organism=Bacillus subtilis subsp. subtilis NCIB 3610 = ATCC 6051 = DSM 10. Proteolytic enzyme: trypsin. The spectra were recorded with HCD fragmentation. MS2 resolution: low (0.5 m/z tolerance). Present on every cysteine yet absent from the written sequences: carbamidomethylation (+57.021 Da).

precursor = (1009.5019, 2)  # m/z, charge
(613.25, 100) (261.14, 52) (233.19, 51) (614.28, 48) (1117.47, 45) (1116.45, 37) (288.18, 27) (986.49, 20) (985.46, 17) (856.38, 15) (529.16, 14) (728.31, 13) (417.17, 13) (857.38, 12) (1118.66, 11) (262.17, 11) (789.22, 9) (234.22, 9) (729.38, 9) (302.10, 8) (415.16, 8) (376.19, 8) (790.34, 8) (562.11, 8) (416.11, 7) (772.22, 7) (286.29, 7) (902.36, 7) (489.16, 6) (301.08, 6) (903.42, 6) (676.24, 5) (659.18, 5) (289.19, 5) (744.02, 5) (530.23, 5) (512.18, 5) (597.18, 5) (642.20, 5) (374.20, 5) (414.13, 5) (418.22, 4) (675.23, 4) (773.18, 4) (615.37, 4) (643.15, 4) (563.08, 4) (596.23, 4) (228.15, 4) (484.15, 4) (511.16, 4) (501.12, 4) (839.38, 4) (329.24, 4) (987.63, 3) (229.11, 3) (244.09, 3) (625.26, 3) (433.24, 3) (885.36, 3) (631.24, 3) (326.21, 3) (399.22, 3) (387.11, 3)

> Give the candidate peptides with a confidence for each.
IFIDGENIMEQDPVELR - 99%

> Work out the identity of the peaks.
233.19 is a2+ | 261.14 is b2+ | 288.18 is y2+ | 374.20 is b3+ | 399.22 is y3-H2O+ | 417.17 is y3+ | 418.22 is y3+ iso1 | 489.16 is b4+ | 529.16 is b5-NH3+ | 530.23 is b5-NH3+ iso1 | 596.23 is y5-NH3+ | 613.25 is y5+ | 614.28 is y5+ iso1 | 675.23 is b6+ | 728.31 is y6+ | 772.22 is b7-NH3+ | 773.18 is b7-NH3+ iso1 | 789.22 is b7+ | 839.38 is y7-NH3+ | 856.38 is y7+ | 885.36 is b8-NH3+ | 902.36 is b8+ | 985.46 is y8+ | 1116.45 is y9+

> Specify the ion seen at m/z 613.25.
m/z 613.25 is labelled y5+, which refers to the last 5 residues (PVELR), charge 1+.

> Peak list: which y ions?
y2, y3, y5, y6, y7, y8 and y9.

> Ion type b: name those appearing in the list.
b2, b3, b4, b6, b7 and b8.

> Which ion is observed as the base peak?
m/z 613.25 is y5+: the last 5 residues (PVELR), charge 1+.